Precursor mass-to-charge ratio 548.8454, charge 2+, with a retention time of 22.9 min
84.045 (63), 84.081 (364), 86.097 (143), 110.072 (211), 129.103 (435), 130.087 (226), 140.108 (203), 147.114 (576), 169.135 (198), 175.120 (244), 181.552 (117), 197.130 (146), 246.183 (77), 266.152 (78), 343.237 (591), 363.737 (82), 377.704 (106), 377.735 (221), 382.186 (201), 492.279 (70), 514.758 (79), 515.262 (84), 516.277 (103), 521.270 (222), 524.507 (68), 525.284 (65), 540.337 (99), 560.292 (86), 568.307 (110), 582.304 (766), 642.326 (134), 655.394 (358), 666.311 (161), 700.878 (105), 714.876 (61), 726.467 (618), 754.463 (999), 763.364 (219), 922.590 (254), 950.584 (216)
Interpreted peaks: {"b6": 754.46, "a6": 726.47, "y3": 343.24, "y1": 147.11, "y1-H2O": 129.10, "Imm-K-NH3": 84.08, "b5": 655.39, "a8": 922.59, "y1-NH3": 130.09, "b6^2+": 377.74, "b8": 950.58, "precursor-NH3^2+": 540.34, "y2": 246.18}
Leading candidate: RVK[+56.0262]TNVPVK (85%)
Modified residues: propionylation on K3
Calculated mass: 1095.6764 Da
Protein: RNA-binding protein Raly (RALY, Q9UKM9)
Organism: Homo sapiens
Measured neutral mass: 1095.676 Da
Order not fixed by the main ion series: R1-N5

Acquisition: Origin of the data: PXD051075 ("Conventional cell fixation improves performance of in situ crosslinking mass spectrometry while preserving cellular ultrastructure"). The study's record names Escherichia coli and Homo sapiens. Enzymatic digestion was performed using trypsin. Instrument: Orbitrap Eclipse; fragmentation: HCD.